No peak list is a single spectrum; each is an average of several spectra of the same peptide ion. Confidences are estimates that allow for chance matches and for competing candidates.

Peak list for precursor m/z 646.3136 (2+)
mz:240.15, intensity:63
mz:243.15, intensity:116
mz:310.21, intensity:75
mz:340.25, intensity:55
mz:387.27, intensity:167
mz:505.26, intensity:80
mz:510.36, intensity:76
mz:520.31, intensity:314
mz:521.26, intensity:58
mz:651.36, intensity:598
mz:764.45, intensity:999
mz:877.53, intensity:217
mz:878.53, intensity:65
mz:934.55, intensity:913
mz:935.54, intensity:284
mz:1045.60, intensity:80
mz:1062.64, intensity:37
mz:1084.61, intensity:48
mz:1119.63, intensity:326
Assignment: ATGQGIIMDEEK
Confidence: 99%
Monoisotopic mass: 1290.6126 Da
Explained intensity: 92%
Order not shown by the fragments: A1-T2, D9-K12
Assigned peaks: {"b4-H2O": 340.25, "a5 or y3-H2O": 387.27, "b6-H2O": 510.36, "y4": 520.31, "y4 isotope": 521.26, "y5": 651.36, "y6": 764.45, "y7": 877.53, "y7 isotope": 878.53, "y8": 934.55, "y8 isotope": 935.54, "y9-NH3": 1045.60, "y9": 1062.64, "y10": 1119.63}

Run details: The sample comes from Zea mays. Precursor fragmentation: HCD. Fragments were measured at unit resolution, so match them within 0.5 m/z.